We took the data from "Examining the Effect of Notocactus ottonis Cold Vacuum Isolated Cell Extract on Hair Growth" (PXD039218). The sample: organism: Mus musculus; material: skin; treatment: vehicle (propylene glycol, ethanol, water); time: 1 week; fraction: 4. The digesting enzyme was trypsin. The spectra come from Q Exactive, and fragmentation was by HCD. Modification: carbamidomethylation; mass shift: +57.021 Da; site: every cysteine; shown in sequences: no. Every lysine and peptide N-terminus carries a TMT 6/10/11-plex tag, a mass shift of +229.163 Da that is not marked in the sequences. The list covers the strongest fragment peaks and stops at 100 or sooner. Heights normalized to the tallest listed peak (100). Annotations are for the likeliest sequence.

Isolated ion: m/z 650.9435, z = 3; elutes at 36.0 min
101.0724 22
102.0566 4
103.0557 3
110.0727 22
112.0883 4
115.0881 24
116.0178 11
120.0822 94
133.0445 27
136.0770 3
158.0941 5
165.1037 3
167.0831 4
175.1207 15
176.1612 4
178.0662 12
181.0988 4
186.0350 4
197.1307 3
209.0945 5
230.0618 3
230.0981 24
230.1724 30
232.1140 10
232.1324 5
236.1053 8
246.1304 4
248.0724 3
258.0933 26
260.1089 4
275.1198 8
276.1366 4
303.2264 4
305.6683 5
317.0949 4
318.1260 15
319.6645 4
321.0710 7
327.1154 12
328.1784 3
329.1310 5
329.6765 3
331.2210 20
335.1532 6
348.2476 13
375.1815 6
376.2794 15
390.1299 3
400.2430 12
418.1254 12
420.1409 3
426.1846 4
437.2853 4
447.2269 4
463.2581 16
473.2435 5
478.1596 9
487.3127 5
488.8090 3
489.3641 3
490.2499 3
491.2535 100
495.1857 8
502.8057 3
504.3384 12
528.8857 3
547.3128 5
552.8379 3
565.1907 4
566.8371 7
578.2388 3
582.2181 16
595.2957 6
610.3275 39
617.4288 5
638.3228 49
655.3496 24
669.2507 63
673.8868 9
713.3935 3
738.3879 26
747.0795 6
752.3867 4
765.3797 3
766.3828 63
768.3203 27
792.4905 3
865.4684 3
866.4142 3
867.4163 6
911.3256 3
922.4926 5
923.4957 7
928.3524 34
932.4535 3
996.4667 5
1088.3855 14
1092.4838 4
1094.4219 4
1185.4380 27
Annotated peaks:
- immonium Q, 101.0724
- immonium R-NH3, 112.0883
- immonium F, 120.0822
- immonium C(cam), 133.0445
- y1-NH3, 158.0941
- y1, 175.1207
- internal SC-H2O, 230.0618
- internal PC-CO, 230.0981
- whole tag, 230.1724
- internal CV-CO, 232.1140
- internal SC, 248.0724
- internal PC, 258.0933
- internal CV, 260.1089
- internal FQ, 276.1366
- a1, 303.2264
- y2-NH3, 318.1260
- internal CC, 321.0710
- b1, 331.2210
- y2, 335.1532
- internal PCC, 418.1254
- internal CCV, 420.1409
- a2, 463.2581
- b2-H2O, 473.2435
- y3-NH3, 478.1596
- b2, 491.2535
- y3, 495.1857
- y4-NH3, 565.1907
- y4, 582.2181
- a3, 610.3275
- b3, 638.3228
- y5, 669.2507
- a4, 738.3879
- b4, 766.3828
- y6, 768.3203
- y7-NH3, 911.3256
- y7, 928.3524
- y8, 1088.3855
- y9, 1185.4380
Interpretation: TCFQPCCVSSCCR - confident
Modifications: only the fixed ones | Chemical formula: C73[13C]4H124N23[15N]O25S5 | Monoisotopic mass: 1949.7878 Da | Mass error: +10.7 ppm | Intensity explained: 69% | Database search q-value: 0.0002 | Precursor neutral mass: 1949.809 Da | Order taken from the database: none